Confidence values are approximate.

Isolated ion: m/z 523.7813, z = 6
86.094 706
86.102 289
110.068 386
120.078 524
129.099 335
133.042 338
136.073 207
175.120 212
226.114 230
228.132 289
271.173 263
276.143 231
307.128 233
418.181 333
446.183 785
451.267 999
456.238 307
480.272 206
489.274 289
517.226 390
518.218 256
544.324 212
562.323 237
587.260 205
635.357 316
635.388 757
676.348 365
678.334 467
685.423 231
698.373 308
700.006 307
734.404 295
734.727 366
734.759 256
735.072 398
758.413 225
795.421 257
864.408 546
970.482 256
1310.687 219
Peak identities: {"175.120": "y(1)", "451.267": "y(3)", "635.388": "y(5)", "795.421": "y(6)", "489.274": "b(13)^3+", "734.404": "b(20)^3+", "271.173": "y(2)-NH3", "86.094": "imm(L/I)", "133.042": "imm(C(cam))"}
Hits:
#1 SNKPIHTIILNPHVHLVGDDAAC[Carbamidomethyl]IAYIR (weak)

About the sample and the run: The material is from Homo sapiens. Protease: trypsin. Acquisition was done on TripleTOF 5600.